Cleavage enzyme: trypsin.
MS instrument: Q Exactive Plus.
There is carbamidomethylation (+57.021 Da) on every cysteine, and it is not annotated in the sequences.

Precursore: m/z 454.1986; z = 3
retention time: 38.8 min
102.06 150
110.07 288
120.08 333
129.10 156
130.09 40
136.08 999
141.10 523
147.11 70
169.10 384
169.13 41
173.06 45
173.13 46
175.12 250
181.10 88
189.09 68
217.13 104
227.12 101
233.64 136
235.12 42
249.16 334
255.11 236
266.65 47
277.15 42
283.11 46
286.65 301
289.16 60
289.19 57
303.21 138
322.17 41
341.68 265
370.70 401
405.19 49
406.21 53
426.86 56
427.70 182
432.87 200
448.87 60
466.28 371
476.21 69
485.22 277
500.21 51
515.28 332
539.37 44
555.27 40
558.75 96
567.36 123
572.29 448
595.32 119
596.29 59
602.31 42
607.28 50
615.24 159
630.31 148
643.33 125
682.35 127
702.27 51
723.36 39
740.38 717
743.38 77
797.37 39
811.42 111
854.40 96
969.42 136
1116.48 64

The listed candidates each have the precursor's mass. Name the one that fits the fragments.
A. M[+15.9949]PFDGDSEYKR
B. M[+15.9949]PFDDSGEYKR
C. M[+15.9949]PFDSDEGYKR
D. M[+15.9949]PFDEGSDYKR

Select A (M[+15.9949]PFDGDSEYKR). The counts of b and y ions that match are 15 for A, 12 for B, 11 for C and 11 for D.

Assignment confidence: confident
Fragment assignments: 102.06 [immonium E], 120.08 [immonium F], 136.08 [immonium Y], 175.12 [y1], 181.10 [b2-CH4SO], 233.64 [y3(2+)], 289.16 [y4-H2O(2+)], 303.21 [y2], 341.68 [y5(2+)], 405.19 [y10(3+)], 427.70 [y7(2+)], 432.87 [parent-CH4SO(3+)], 466.28 [y3], 476.21 [y8-H2O(2+)], 485.22 [y8(2+)], 500.21 [b5-CH4SO], 558.75 [y9(2+)], 595.32 [y4], 607.28 [y10(2+)], 615.24 [b6-CH4SO], 682.35 [y5], 702.27 [b7-CH4SO], 797.37 [y6], 854.40 [y7], 969.42 [y8], 1116.48 [y9]